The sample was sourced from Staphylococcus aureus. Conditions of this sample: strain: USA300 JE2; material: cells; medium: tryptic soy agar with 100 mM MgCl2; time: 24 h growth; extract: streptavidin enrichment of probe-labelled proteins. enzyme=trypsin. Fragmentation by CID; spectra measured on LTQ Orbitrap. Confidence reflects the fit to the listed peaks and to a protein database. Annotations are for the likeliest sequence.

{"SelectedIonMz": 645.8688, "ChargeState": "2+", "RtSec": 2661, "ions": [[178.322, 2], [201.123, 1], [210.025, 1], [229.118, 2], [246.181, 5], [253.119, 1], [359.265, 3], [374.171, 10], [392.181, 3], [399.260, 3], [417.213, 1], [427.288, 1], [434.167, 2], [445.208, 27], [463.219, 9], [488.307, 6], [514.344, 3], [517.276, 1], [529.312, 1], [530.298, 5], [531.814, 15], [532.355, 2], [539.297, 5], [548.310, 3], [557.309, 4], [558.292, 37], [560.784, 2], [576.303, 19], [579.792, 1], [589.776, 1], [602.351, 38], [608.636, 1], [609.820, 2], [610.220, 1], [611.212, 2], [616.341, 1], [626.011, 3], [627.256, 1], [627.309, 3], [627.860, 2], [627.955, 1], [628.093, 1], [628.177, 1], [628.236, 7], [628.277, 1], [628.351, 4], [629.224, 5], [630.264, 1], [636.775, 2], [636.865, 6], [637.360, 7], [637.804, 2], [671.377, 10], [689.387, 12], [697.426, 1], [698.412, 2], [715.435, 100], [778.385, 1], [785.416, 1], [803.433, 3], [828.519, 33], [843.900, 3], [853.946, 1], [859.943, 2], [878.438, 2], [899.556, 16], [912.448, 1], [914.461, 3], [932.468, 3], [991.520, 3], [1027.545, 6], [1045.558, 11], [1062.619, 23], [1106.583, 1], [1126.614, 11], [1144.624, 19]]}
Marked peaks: 246.181 is y2 | 359.265 is y3 | 488.307 is y4 | 602.351 is y5 | 715.435 is y6 | 828.519 is y7 | 899.556 is y8 | 1062.619 is y9 | 531.814 is y9^2 | 229.118 is b2 | 392.181 is b3 | 463.219 is b4 | 576.303 is b5 | 689.387 is b6 | 803.433 is b7 | 932.468 is b8 | 1045.558 is b9 | 1144.624 is b10 | 697.426 is y6-18 | 698.412 is y6-17 | 374.171 is b3-18 | 445.208 is b4-18 | 558.292 is b5-18 | 671.377 is b6-18 | 785.416 is b7-18 | 914.461 is b8-18 | 1027.545 is b9-18 | 1126.614 is b10-18 | 201.123 is a2 | 548.310 is a5 | 636.865 is p-18^2 | 637.360 is p-17^2
Best match: EVYAILNELVK
Conf.: 0.99
Mods: none
Intensity explained: 83%
Cleavages seen: 9 of 10
Source protein: Polyribonucleotide nucleotidyltransferase (pnp, Q99UJ8)
Order not shown by the fragments: E1-V2